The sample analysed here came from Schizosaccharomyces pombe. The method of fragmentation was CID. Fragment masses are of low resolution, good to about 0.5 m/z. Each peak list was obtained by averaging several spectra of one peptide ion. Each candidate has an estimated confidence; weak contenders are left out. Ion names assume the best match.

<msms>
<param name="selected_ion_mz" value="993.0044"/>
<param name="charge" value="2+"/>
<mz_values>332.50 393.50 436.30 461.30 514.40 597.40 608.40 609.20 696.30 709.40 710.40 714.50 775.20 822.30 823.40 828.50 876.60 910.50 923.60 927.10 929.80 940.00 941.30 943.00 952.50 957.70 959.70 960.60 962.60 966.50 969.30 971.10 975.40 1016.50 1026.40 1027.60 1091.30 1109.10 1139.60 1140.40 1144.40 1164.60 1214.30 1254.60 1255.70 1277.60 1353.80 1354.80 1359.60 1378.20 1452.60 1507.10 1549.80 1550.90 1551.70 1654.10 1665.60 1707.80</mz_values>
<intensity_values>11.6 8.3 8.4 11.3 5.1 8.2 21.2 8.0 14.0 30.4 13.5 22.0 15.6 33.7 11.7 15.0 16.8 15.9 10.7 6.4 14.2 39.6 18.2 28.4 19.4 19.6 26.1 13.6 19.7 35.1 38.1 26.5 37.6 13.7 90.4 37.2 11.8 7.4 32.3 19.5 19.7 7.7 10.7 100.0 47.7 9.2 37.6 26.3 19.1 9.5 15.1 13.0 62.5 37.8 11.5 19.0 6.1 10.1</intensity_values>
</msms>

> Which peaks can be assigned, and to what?
436.30: b4
461.30: y4
608.40: y5
709.40: y6
710.40: y6 M+1
714.50: b7-NH3
822.30: y7
823.40: y7 M+1
828.50: b8-H2O
952.50: y8-NH3
959.70: b9
960.60: b9 M+1
969.30: y8
1016.50: b10
1026.40: y9
1027.60: y9 M+1
1139.60: y10
1140.40: y10 M+1
1254.60: y11
1255.70: y11 M+1
1353.80: y12
1354.80: y12 M+1
1359.60: b13-H2O
1452.60: y13
1549.80: y14
1550.90: y14 M+1
1707.80: b16-NH3

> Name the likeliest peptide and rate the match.
1. YASNPVVDLGFLTFEANK (confidence 99%)